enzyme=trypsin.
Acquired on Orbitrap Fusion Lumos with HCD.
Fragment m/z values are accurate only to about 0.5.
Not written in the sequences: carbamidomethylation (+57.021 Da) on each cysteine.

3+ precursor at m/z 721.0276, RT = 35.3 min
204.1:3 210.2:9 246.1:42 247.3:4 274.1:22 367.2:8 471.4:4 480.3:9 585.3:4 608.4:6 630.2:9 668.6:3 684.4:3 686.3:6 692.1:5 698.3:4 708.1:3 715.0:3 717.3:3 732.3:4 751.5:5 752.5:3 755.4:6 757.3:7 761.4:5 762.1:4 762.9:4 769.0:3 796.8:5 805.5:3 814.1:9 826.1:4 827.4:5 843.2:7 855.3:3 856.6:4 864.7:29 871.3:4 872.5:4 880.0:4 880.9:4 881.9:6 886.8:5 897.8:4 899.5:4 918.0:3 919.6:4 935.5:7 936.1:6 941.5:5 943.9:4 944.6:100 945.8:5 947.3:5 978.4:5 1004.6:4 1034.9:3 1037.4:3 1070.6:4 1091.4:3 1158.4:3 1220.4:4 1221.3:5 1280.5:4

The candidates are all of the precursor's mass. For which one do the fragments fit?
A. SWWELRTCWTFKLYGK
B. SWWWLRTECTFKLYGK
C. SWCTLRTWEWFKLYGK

C.

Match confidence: almost certain
Peak assignments:
ion	m/z
y2	204.1
a2	246.1
b2	274.1
y3	367.2
y4	480.3
y5	608.4
b5-H2O or y14+++	630.2
y6	755.4
y11++	757.3
y12++	814.1
y13++	864.7
y7	941.5
y14++	944.6
y8	1070.6